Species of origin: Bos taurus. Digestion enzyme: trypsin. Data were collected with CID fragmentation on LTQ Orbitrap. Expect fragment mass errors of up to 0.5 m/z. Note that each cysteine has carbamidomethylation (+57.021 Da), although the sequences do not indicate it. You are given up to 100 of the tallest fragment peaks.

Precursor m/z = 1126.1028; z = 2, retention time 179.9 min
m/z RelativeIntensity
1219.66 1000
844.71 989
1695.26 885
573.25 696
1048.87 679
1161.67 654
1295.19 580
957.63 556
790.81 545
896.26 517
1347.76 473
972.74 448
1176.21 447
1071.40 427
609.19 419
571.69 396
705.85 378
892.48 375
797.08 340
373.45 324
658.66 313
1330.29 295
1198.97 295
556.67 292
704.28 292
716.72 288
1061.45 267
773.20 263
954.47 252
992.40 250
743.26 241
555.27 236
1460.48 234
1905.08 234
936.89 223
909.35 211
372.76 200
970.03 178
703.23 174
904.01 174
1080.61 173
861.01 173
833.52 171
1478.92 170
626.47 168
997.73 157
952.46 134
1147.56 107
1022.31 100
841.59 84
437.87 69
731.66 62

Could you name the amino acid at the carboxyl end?
Residue: lysine (K).

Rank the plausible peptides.
[Acetyl]-SDQALSFLKDFLAGGVAAAISK
ID confidence: high, 99%

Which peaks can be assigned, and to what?
  373.45 b3
  626.47 b6-H2O
  716.72 y8
  797.08 b15++
  844.71 y10
  957.63 y11
  1147.56 b10
  1219.66 y13
  1347.76 y14
  1478.92 b13
  1695.26 y17
  1905.08 b19

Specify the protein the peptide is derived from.
ADP/ATP translocase 1 (SLC25A4, P02722), residues 2 to 23.